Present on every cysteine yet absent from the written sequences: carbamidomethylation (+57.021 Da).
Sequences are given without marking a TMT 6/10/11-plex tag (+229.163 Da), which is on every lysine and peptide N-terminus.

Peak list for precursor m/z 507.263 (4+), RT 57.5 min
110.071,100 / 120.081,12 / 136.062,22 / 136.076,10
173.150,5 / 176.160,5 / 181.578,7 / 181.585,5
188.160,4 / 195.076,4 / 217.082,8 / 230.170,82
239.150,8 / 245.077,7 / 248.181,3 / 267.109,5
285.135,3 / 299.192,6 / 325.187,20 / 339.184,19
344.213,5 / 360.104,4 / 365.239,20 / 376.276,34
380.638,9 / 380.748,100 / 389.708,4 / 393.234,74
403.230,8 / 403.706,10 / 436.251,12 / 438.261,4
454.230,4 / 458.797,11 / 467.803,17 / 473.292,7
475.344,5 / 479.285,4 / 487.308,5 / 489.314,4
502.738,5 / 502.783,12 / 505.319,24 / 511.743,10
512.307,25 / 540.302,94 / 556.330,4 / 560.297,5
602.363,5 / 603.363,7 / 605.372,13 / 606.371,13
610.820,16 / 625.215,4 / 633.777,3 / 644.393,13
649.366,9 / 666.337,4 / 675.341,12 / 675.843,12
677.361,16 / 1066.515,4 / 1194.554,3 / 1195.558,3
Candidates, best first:
* YFHETDEDVREK [99%]
Modified residues: only the fixed ones | Intensity explained: 77% | Bond coverage: 10 of 11 | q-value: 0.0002 | Taxon: Plasmodium falciparum | Order taken from the database: V9-R10
Annotated peaks: y1 at 376.28; y2 at 505.32; y4++ at 380.75; y5++ at 438.26; y6++ at 502.78; y7++ at 560.30; y8++ at 610.82; y9++ at 675.34; b1 at 393.23; b2 at 540.30; b3 at 677.36; b3++ at 339.18; b4++ at 403.71; b5++ at 454.23; b6++ at 511.74; b8++ at 633.78; y2-H2O at 487.31; y3-NH3 at 644.39; y9-H2O++ at 666.34; b6-H2O++ at 502.74; a1 at 365.24; a2 at 512.31; a3 at 649.37; int TD at 217.08; int DE at 245.08; int HE at 267.11; int FH at 285.14; int DED at 360.10; imm(H) at 110.07; imm(F) at 120.08; imm(Y) at 136.08; tag ion at 230.17; y9++ iso1 at 675.84

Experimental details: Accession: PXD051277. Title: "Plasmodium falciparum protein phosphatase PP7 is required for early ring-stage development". Sample: Plasmodium falciparum 3D7. Experimental condition: strain: 3D7 DiCre PP7-HA:loxP; material: schizonts (saponin-lysed parasite pellet); medium: RPMI 1640 with Albumax II in human erythrocytes; extract: SMOAC phosphopeptide enrichment, basic reversed-phase fractionation; tmt channels: vehicle (DMSO) vs rapamycin-induced PP7 disruption, 5 each; fraction: fraction 4. Enzyme used for proteolysis: trypsin. Instrument = Orbitrap Eclipse; fragmentation = HCD.